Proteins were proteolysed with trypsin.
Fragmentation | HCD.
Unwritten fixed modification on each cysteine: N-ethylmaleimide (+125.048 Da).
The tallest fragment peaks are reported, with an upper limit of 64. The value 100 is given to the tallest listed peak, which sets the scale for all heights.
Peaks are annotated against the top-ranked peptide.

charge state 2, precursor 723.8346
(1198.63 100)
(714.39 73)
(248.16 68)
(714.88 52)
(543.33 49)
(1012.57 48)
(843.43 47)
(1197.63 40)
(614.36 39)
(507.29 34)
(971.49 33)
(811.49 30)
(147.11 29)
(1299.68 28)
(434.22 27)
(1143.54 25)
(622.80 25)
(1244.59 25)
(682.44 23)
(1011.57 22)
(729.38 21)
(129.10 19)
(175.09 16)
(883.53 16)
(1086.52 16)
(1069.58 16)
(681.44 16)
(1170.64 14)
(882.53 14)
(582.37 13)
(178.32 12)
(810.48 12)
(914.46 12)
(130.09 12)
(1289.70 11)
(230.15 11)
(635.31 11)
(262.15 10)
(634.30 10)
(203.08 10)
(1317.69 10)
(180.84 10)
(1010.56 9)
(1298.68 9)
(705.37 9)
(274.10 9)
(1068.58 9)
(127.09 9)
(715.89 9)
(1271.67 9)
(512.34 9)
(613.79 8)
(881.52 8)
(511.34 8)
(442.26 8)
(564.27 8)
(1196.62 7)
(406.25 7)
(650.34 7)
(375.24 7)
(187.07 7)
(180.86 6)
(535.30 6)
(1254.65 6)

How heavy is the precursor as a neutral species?
The m/z less the proton mass (1.00728), all multiplied by 2, is 1445.655 Da.

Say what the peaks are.
y2 +SR	262.15
y3 +L	375.24
y5 +PA	543.33
y6 +A	614.36
y7 +D	729.38
y8 +N	843.43
y9 +A	914.46
y10 +G	971.49
y11 +D	1086.52
y12 +G	1143.54
y13 +T	1244.59
y13(2+)	622.80
b2 +AM	203.08
y13-H2O(2+)	613.79
a2	175.09
int(TGD)	274.10

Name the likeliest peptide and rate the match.
1) AMTGDGANDAPALSR, 99%

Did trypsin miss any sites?
No missed cleavages.

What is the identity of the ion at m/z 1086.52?
Ion: y11. m/z: 1086.52. Corresponds to the last 11 residues (DGANDAPALSR), charge 1+.